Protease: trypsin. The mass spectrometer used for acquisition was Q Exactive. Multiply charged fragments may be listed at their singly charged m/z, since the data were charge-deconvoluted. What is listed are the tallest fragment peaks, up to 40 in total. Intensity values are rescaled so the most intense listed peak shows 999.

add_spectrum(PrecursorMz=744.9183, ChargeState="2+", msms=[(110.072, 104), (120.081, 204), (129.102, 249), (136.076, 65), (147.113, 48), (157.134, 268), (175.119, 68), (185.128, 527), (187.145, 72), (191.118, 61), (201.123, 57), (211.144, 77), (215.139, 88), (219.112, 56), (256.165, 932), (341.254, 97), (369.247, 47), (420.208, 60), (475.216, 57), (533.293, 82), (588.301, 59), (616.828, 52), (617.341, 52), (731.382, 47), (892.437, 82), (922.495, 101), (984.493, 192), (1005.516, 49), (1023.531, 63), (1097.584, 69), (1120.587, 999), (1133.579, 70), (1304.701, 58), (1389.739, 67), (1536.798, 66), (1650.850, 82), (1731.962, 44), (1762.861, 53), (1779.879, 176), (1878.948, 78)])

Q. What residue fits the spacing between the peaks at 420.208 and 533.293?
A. The gap equals 113.085 and corresponds to leucine or isoleucine (L/I), which has a residue mass of 113.084.

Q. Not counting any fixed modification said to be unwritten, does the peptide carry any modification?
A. No modifications to list.

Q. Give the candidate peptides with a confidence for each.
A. ALALPTFEILSGEK 0.99

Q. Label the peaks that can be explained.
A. 120.08 = immonium F | 129.10 = y1-H2O | 147.11 = y1 | 157.13 = a2 | 185.13 = b2 | 201.12 = int LS | 211.14 = int LP | 256.17 = b3 | 341.25 = a4 | 369.25 = b4 | 420.21 = y4 | 475.22 = int PTFE | 533.29 = y5 | 588.30 = int PTFEI | 617.34 = y11 2+ | 922.50 = y8 | 1005.52 = y9-H2O | 1023.53 = y9 | 1120.59 = y10 | 1304.70 = y12